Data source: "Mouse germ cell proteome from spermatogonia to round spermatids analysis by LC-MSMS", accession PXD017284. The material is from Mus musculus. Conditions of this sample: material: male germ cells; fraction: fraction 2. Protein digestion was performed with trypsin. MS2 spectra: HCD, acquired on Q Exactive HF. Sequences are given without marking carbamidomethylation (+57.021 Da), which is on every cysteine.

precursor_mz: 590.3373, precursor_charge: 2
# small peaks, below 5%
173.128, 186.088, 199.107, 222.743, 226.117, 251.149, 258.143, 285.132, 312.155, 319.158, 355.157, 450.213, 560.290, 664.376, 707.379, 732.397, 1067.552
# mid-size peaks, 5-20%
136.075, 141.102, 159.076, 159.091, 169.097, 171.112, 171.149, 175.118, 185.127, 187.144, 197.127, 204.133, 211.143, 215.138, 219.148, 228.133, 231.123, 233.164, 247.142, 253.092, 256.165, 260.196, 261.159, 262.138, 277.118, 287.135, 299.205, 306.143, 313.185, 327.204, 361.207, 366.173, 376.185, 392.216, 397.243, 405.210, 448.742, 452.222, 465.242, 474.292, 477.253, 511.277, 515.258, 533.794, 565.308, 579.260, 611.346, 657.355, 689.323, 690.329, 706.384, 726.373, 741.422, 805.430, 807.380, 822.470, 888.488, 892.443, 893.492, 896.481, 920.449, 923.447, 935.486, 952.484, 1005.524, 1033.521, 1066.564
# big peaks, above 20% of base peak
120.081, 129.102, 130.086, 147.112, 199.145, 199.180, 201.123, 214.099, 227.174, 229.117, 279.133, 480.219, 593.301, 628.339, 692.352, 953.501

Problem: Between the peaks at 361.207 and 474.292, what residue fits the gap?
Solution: They sit 113.085 apart, and that matches leucine or isoleucine (L/I) (residue mass 113.084).

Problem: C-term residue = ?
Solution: K, that is, lysine.

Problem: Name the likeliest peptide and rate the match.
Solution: LLGGLDHIVDK
Est. probability: 0.99

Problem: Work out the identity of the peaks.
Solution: y1-H2O 129.10, y1-NH3 130.09, y1 147.11, a2 199.18, b2 227.17, int. LGG 228.13, y2 262.14, y3 361.21, int. LDH 366.17, y8^2 448.74, int. DHIV 465.24, y4 474.29, y9^2 477.25, y10^2 533.79, y5 611.35, b7 706.38, y6 726.37, y8 896.48, y9-H2O 935.49, y9 953.50

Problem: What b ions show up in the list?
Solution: b2 and b7.

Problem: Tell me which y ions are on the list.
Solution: y1, y2, y3, y4, y5, y6, y8, y9 and y10.